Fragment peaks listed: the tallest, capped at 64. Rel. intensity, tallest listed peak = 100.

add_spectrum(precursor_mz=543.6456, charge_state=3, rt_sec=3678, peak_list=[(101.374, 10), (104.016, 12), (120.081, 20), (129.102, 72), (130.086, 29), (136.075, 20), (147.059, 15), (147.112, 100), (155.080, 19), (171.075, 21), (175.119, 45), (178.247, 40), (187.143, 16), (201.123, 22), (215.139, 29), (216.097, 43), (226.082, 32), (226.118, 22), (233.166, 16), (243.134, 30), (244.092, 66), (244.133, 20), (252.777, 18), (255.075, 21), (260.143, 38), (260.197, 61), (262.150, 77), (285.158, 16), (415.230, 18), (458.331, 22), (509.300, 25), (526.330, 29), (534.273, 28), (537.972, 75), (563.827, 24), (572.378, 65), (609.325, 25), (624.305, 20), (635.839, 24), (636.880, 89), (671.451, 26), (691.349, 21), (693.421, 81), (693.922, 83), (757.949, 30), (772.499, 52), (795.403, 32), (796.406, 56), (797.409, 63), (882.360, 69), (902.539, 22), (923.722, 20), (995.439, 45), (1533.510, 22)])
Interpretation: NEIKDKETVNVVLK
P(correct): 0.99
Modified residues: none
Share of listed intensity explained: 53%
Bonds covered: 10 of 13
Order not shown by the fragments: K4-E7
Peak identities: 129.102 -> y1-18; 130.086 -> y1-17; 147.112 -> y1; 201.123 -> int(TV); 215.139 -> int(EI-28); 216.097 -> a2; 226.082 -> b2-18; 243.134 -> int(EI); 244.092 -> b2; 260.197 -> y2; 458.331 -> y4; 537.972 -> precursor-17^3+; 563.827 -> y10-18^2+; 572.378 -> y5; 635.839 -> b11^2+; 636.880 -> y11^2+; 671.451 -> y6; 693.421 -> y12^2+; 693.922 -> y12^2+ isotope; 757.949 -> y13^2+; 772.499 -> y7

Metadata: Sample conditions: organism: Saccharomyces cerevisiae. Peptides were produced with trypsin as the protease. Peptide fragmentation: HCD.